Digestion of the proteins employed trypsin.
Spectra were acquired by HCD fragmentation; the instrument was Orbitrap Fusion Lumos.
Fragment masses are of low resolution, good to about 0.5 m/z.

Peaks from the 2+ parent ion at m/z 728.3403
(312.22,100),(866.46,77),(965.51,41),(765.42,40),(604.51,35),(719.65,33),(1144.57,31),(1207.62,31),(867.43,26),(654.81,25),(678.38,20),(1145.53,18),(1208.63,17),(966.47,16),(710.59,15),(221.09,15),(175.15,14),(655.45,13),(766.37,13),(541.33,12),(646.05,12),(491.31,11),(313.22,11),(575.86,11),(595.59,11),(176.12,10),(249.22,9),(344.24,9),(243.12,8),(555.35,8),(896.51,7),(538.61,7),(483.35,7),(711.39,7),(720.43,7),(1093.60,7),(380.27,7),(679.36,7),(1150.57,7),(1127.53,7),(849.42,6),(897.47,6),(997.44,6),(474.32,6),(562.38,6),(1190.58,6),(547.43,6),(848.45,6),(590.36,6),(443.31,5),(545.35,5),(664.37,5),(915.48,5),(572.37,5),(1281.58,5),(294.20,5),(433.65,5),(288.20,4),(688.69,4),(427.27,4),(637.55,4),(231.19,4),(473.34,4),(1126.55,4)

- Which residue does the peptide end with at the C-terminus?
  That is arginine (R).

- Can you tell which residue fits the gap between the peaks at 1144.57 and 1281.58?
  The two peaks differ by 137.01; this matches histidine (H), residue mass 137.06.

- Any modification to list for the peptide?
  No, none.

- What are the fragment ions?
    175.15 y1+ +R
  312.22 y2+ +H
  427.27 y3+ +D
  541.33 y4+ +N
  678.38 y5+ +H
  765.42 y6+ +S
  866.46 y7+ +T
  965.51 y8+ +V
  483.35 y8++
  1093.60 y9+ +Q
  547.43 y9++
  1150.57 y10+ +G
  575.86 y10++
  1207.62 y11+ +G
  604.51 y11++
  654.81 y12++ +T
  249.22 b2+ +FT
  491.31 b5+ +GGQ
  590.36 b6+ +V
  915.48 b9+ +TSH
  1144.57 b11+ +ND
  1281.58 b12+ +H
  294.20 y2-H2O+
  848.45 y7-H2O+
  849.42 y7-NH3+
  1190.58 y11-NH3+
  646.05 y12-H2O++
  231.19 b2-H2O+
  288.20 b3-H2O+
  473.34 b5-H2O+
  572.37 b6-H2O+
  1126.55 b11-H2O+
  1127.53 b11-NH3+
  221.09 a2+
  562.38 a6+
  719.65 prec-H2O++
  679.36 y5+ iso1
  766.37 y6+ iso1
  867.43 y7+ iso1
  966.47 y8+ iso1
  1145.53 b11+ iso1
  1208.63 y11+ iso1

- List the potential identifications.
  FTGGQVTSHNDHR (high)

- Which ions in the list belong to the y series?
  y1, y2, y3, y4, y5, y6, y7, y8, y9, y10, y11 and y12.